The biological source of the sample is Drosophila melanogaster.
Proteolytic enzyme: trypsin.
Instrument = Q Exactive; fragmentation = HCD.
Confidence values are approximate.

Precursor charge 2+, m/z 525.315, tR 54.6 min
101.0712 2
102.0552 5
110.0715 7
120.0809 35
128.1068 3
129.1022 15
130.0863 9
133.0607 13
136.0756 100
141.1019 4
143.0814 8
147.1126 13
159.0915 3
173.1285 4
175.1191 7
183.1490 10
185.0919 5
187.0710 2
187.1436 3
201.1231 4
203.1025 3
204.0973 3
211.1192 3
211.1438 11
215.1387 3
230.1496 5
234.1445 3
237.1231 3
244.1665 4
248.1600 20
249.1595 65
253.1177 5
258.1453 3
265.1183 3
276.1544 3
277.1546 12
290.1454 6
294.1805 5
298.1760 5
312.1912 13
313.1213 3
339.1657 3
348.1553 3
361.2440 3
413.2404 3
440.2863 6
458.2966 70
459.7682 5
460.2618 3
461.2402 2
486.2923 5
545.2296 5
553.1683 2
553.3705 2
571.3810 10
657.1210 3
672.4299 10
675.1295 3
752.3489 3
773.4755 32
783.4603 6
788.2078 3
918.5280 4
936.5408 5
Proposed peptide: LYTTLPLTK (99%)
Mods: none; Elemental formula: C50H84N10O14; Explained intensity: 73%; Bonds covered: 8 of 8; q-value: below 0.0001; Source protein: Eukaryotic translation initiation factor 3 subunit L (eIF3l, Q9VTU4); Observed mass: 1048.615 Da; Residues the ladder does not order: none
Ion assignments: y1+ = 147.1126; y2+ = 248.1600; y3+ = 361.2440; y4+ = 458.2966; y5+ = 571.3810; y6+ = 672.4299; y7+ = 773.4755; y8+ = 936.5408; b2+ = 277.1546; y1-H2O+ = 129.1022; y1-NH3+ = 130.0863; y2-H2O+ = 230.1496; y4-H2O+ = 440.2863; y5-H2O+ = 553.3705; y8-H2O+ = 918.5280; y8-H2O++ = 459.7682; y8-NH3++ = 460.2618; b4-H2O+ = 461.2402; a2+ = 249.1595; internal LP-CO = 183.1490; internal TT-H2O = 185.0919; internal TL-CO = 187.1436; internal TT = 203.1025; internal LP = 211.1438; internal TL = 215.1387; internal YT-CO = 237.1231; internal YT = 265.1183; internal TLP-H2O = 294.1805; internal TLP = 312.1912; internal TTLP = 413.2404; Y immonium = 136.0756